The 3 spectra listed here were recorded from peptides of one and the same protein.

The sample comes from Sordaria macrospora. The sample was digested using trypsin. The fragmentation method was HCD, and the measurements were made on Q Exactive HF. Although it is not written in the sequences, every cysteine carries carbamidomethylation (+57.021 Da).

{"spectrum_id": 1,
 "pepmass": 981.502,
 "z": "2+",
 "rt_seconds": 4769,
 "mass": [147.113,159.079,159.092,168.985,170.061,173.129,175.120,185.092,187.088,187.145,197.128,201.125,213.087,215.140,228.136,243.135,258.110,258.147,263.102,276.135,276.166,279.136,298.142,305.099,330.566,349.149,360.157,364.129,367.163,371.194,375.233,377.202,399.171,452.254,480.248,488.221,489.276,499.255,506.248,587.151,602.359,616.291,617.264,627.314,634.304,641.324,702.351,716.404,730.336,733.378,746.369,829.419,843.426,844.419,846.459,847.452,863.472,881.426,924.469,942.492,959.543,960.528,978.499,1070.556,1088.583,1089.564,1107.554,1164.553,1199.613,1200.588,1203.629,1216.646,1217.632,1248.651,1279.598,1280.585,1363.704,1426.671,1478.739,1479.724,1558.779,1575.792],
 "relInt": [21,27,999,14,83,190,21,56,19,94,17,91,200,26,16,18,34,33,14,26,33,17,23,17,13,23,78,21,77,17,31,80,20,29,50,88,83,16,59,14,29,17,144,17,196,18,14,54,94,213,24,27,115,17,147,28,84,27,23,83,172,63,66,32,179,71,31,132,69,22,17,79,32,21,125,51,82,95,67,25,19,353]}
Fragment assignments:
m/z 147.113: y1
m/z 159.092: Imm-W
m/z 173.129: a2
m/z 185.092: internal-PD-CO
m/z 201.125: b2
m/z 213.087: internal-PD
m/z 228.136: internal-VQ
m/z 243.135: internal-EL
m/z 258.110: internal-QE
m/z 258.147: y2-H2O
m/z 263.102: internal-DF
m/z 276.135: internal-FQ
m/z 360.157: internal-PDF
m/z 371.194: internal-QEL
m/z 377.202: y3
m/z 506.248: y4
m/z 616.291: y5-H2O
m/z 634.304: y5
m/z 733.378: y6
m/z 829.419: y7-NH3
m/z 846.459: y7
m/z 959.543: y8
m/z 1088.583: y9
m/z 1199.613: y10-NH3
m/z 1216.646: y10
m/z 1363.704: y11
m/z 1478.739: y12
m/z 1558.779: y13-NH3
m/z 1575.792: y13
Rank 1: SIWPDFQELLVQETEK 0.99
Looks chimeric with: TLSSGAQTTIEIDSLFDGEDFNINVTR [z=3] - y1 175.120, b2 215.140, y2 276.166, y3 375.233, y4 489.276, y5 602.359, y6 716.404, b8 746.369, y7 863.472, y8 978.499, y11 1279.598, y12 1426.671

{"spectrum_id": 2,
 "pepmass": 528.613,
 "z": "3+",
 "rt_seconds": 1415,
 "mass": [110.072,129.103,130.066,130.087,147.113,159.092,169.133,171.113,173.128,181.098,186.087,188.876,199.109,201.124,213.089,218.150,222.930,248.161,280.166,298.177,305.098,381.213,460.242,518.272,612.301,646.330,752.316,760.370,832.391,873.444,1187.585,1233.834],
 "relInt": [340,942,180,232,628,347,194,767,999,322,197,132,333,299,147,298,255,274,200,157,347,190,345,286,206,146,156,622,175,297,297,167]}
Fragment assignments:
m/z 110.072: Imm-H
m/z 129.103: y1-H2O
m/z 130.087: y1-NH3
m/z 147.113: y1
m/z 169.133: a2
m/z 201.124: y2-NH3
m/z 218.150: y2
m/z 280.166: b3-H2O
m/z 298.177: b3
m/z 381.213: y3
m/z 518.272: y4
m/z 612.301: internal-PTVANE
m/z 646.330: y5
m/z 760.370: y6
m/z 1187.585: y10
Rank 1: VPTVANELNQHYAK 0.99

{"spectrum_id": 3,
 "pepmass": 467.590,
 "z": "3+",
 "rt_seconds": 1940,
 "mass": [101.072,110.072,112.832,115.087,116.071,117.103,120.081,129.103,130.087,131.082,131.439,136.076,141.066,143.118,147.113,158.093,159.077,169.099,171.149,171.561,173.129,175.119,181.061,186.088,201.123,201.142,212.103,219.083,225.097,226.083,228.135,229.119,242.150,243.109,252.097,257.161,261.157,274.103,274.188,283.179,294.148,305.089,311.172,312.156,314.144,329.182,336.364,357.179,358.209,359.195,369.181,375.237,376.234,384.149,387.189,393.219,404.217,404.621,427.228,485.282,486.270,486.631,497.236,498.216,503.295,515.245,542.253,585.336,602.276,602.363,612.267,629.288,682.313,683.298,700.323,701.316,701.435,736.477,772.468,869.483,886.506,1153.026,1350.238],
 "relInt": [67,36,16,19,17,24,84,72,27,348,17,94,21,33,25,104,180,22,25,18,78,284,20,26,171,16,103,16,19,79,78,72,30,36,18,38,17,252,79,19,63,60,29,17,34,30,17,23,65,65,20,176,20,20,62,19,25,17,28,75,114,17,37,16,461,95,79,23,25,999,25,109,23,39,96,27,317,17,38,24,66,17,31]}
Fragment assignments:
m/z 101.072: Imm-Q
m/z 131.082: a2
m/z 141.066: b2-H2O
m/z 158.093: y1-NH3
m/z 159.077: b2
m/z 173.129: internal-TV-CO
m/z 175.119: y1
m/z 186.088: internal-NA
m/z 201.123: internal-TV
m/z 228.135: internal-VQ
m/z 229.119: internal-DL
m/z 242.150: internal-LQ
m/z 243.109: internal-QN
m/z 257.161: y2-NH3
m/z 274.103: b3
m/z 274.188: y2
m/z 311.172: internal-VQT-H2O
m/z 314.144: internal-QNA
m/z 329.182: internal-VQT
m/z 357.179: internal-DLQ
m/z 358.209: y3-NH3
m/z 359.195: a4
m/z 369.181: b4-H2O
m/z 375.237: y3
m/z 387.189: b4
m/z 427.228: internal-LQNA
m/z 485.282: y4-H2O
m/z 486.270: y4-NH3
m/z 497.236: b5-H2O
m/z 498.216: b5-NH3
m/z 503.295: y4
m/z 515.245: b5
m/z 585.336: y5-NH3
m/z 602.363: y5
m/z 612.267: b6-NH3
m/z 629.288: b6
m/z 682.313: b7-H2O
m/z 683.298: b7-NH3
m/z 700.323: b7
m/z 701.435: y6
m/z 772.468: y7
m/z 869.483: y8-NH3
m/z 886.506: y8
Rank 1: SADLQNAVVQTVR 0.99

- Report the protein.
  Multifunctional fusion protein (SMACR_02805, A0A8S9A1V2).

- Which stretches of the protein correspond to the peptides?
  VPTVANELNQHYAK (57-70), SADLQNAVVQTVR (358-370), SIWPDFQELLVQETEK (391-406).

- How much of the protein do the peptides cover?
  Of the 598 residues in the protein, the peptides cover 43, or 7%.